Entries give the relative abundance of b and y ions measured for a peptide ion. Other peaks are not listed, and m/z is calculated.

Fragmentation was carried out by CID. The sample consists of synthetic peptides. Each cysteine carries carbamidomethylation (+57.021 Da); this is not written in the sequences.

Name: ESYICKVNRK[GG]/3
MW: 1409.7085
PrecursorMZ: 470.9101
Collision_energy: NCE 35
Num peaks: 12
261.156 1 y1
266.154 2 y3^2
315.688 4 y4^2
380.145 21 b3
440.715 2 b7^2
459.751 100 y6^2
516.293 17 y7^2
531.300 12 y3
575.787 14 b9^2
597.824 15 y8^2
630.368 3 y4
641.340 8 y9^2

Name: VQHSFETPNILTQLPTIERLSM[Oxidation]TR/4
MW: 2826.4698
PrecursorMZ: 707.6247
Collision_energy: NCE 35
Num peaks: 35
365.193 1 b3
415.196 1 b7^2
454.735 1 y7^2
463.722 2 b8^2
511.277 3 y8^2
520.743 11 b9^2
558.978 8 y14^3
577.285 40 b10^2
596.673 4 y15^3
599.294 2 b5
610.327 41 y10^2
633.828 32 b11^2
634.687 8 y16^3
666.869 27 y11^2
684.351 15 b12^2
700.721 2 y18^3
728.336 4 b6
730.898 40 y12^2
748.381 5 b13^2
773.422 2 b20^3
781.422 100 y13^2
804.923 7 b14^2
829.384 28 b7
837.964 66 y14^2
851.444 1 b22^3
853.449 1 b15^2
867.455 3 y22^3
894.506 7 y15^2
926.437 1 b8
951.527 5 y16^2
1000.054 4 y17^2
1040.480 5 b9
1153.564 4 b10
1203.145 2 b21^2
1266.648 2 b11

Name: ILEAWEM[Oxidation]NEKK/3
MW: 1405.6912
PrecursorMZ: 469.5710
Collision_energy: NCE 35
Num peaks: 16
227.175 23 b2
333.168 5 y5^2
356.218 11 b3
397.689 9 y6^2
404.250 3 y3
427.255 8 b4
490.729 20 y7^2
518.293 5 y4
526.247 20 y8^2
590.769 100 y9^2
613.334 3 b5
630.800 3 b10^2
647.311 72 y10^2
665.329 6 y5
742.377 2 b6
794.371 3 y6

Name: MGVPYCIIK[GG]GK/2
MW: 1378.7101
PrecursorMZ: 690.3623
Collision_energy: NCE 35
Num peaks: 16
288.138 4 b3
446.272 5 y3
546.797 100 y8^2
548.254 2 b5
559.356 6 y4
596.331 8 y9^2
617.310 1 b10^2
624.842 2 y10^2
672.440 20 y5
821.368 2 b7
832.471 7 y6
934.453 2 b8
995.534 3 y7
1092.587 23 y8
1176.590 4 b9
1233.612 1 b10

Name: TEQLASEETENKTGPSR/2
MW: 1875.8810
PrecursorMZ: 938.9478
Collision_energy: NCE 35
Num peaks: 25
359.204 18 y3
416.225 31 y4
472.240 8 b4
495.254 1 y9^2
517.273 43 y5
543.277 9 b5
624.297 1 y11^2
630.309 3 b6
645.368 17 y6
667.813 5 y12^2
703.331 19 y13^2
759.352 71 b7
823.903 47 y15^2
888.395 36 b8
989.442 53 b9
1118.485 58 b10
1232.528 5 b11
1247.586 36 y11
1334.618 100 y12
1360.623 7 b12
1405.655 55 y13
1461.670 17 b13
1518.692 20 b14
1646.798 1 y15
1702.777 2 b16

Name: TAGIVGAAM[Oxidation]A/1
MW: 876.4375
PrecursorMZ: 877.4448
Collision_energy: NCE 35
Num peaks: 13
308.127 6 y3
343.198 2 b4
379.165 5 y4
436.186 52 y5
442.266 4 b5
499.287 5 b6
535.254 48 y6
570.325 31 b7
641.362 51 b8
648.339 7 y7
705.360 34 y8
776.397 26 y9
788.397 100 b9

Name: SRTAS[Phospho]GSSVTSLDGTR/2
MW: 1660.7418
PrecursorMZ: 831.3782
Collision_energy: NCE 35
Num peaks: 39
244.140 4 b2
276.167 1 y2
333.188 100 y3
345.188 13 b3
407.658 2 b8^2
416.225 11 b4
424.727 4 y8^2
448.215 11 y4
457.192 2 b9^2
468.243 3 y9^2
511.759 2 y10^2
540.270 3 y11^2
561.299 8 y5
583.224 5 b5
623.769 1 y12^2
640.245 7 b6
648.331 19 y6
659.288 7 y13^2
665.288 3 b13^2
693.798 4 b14^2
709.812 8 y14^2
727.277 10 b7
744.322 4 b15^2
749.379 28 y7
787.862 17 y15^2
814.309 53 b8
848.447 7 y8
913.378 6 b9
935.479 12 y9
1014.425 2 b10
1022.511 7 y10
1079.533 71 y11
1101.457 3 b11
1214.541 6 b12
1246.531 9 y12
1317.568 2 y13
1329.568 47 b13
1418.616 5 y14
1487.637 1 b15

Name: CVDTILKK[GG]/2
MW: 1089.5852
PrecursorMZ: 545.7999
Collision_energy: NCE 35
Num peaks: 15
260.106 24 b2
261.156 12 y1
375.133 19 b3
389.251 28 y2
415.726 5 b7^2
465.785 2 y7^2
476.181 10 b4
502.335 60 y3
589.265 9 b5
615.419 20 y4
702.349 9 b6
716.466 31 y5
830.444 3 b7
831.493 100 y6
930.562 1 y7

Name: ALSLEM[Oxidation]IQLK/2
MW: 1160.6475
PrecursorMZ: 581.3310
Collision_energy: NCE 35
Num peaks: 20
185.128 1 b2
260.197 22 y2
272.160 35 b3
324.691 1 y5^2
385.245 24 b4
388.255 22 y3
389.212 28 y6^2
445.754 27 y7^2
489.270 5 y8^2
501.340 15 y4
514.287 22 b5
545.812 8 y9^2
648.375 27 y5
661.323 25 b6
774.407 18 b7
777.417 91 y6
890.502 47 y7
902.465 28 b8
977.534 1 y8
1015.549 100 b9